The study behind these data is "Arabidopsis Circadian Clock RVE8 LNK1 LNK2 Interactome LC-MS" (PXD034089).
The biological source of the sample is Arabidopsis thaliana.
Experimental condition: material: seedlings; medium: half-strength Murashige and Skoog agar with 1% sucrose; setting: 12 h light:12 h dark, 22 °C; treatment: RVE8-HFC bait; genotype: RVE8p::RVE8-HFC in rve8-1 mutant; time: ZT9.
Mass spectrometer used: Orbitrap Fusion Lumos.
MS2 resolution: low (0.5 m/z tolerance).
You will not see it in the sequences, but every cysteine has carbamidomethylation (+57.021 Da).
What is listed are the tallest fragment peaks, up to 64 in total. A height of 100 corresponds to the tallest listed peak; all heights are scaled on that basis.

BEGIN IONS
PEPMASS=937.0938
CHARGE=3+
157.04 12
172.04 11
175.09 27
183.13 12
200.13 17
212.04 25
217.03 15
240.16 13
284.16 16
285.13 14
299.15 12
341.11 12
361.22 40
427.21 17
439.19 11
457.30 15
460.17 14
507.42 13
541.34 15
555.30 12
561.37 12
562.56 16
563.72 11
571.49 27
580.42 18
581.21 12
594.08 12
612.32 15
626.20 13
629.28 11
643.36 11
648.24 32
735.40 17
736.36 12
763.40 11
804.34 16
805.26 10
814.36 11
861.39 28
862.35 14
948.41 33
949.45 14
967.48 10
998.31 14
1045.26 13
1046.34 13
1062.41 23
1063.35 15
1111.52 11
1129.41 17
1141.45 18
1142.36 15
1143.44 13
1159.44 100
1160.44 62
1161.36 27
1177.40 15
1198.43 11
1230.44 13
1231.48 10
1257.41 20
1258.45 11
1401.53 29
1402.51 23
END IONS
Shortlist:
* AQKEEGPADSLALGNAPNSGS[Phospho]SSTVGER: fairly high
* AQKEEGPADSLALGNAPNSGSS[Phospho]STVGER: very low
Monoisotopic mass: 2808.2563 Da
Explained intensity: 53%
Ions assigned for the leading candidate:
175.09,y1
361.22,y3
460.17,y4
561.37,y5
648.24,y6
735.40,y7
1160.44,y11
1257.41,y12
629.28,y12++
200.13,b2
457.30,b4
643.36,b6
507.42,b10++
804.34,y8-H3PO4
861.39,y9-H3PO4
948.41,y10-H3PO4
1062.41,y11-H3PO4
1159.44,y12-H3PO4
580.42,y12-H3PO4++
439.19,b4-H2O
805.26,y8-H3PO4 iso1
862.35,y9-H3PO4 iso1
949.45,y10-H3PO4 iso1
1063.35,y11-H3PO4 iso1
1161.36,y11 iso1
1258.45,y12 iso1